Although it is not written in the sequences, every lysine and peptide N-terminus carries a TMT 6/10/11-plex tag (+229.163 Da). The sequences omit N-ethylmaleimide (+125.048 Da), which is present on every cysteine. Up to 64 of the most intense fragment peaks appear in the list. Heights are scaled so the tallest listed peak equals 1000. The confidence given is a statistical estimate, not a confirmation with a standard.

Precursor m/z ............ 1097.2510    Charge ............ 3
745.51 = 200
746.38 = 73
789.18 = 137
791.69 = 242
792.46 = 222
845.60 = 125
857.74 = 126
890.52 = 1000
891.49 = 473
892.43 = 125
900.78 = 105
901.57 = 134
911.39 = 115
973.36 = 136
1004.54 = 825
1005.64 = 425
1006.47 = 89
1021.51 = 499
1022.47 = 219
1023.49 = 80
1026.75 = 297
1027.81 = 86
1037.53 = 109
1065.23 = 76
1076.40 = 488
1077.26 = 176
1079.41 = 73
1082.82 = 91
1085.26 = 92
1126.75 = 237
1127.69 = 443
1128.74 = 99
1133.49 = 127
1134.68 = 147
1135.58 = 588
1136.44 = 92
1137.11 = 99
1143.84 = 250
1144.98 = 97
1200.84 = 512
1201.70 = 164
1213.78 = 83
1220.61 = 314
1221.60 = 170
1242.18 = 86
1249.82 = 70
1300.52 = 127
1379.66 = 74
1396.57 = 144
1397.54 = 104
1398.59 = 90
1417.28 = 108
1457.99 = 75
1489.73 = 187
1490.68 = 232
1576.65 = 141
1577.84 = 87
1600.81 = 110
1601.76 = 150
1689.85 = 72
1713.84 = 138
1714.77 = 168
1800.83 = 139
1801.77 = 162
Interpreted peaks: 792.46 y5, 1004.54 y7 +PD, 1133.49 y8 +E, 1220.61 y9 +S, 1489.73 y12 +PTA, 745.51 y12²⁺, 1576.65 y13 +S, 789.18 y13²⁺, 1689.85 y14 +L, 845.60 y14²⁺, 1200.84 y20²⁺, 890.52 b6, 1600.81 b12, 1713.84 b13 +L, 857.74 b13²⁺, 1800.83 b14 +S, 1079.41 b18²⁺, 1249.82 b21²⁺ +EPD, 1457.99 b25²⁺, 1134.68 b19-H2O²⁺, 891.49 b6 iso1, 1005.64 y7 iso1, 1221.60 y9 iso1, 1577.84 y13 iso1, 1714.77 b13 iso1, 1801.77 b14 iso1
Sequence: LADYVVPGCQTVLSPTASEPDTTLTK [0.90]
Mass error: +3.2 ppm; Observed mass: 3288.731 Da

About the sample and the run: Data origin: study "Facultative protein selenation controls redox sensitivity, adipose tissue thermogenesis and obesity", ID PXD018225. The sample was prepared from Mus musculus. Tissue homogenized with TCEP and iodoacetamide or NEM alkylation, LysC/trypsin digestion, C18 SPE; nanoLC C18 180 min gradient, data-dependent MS/MS on Orbitrap (Fusion/Velos), some experiments with TMT SPS-MS3 quantitation. Cleaved with trypsin. Acquisition details: instrument LTQ Orbitrap Velos, fragmentation CID. MS2 resolution: low (0.5 m/z tolerance).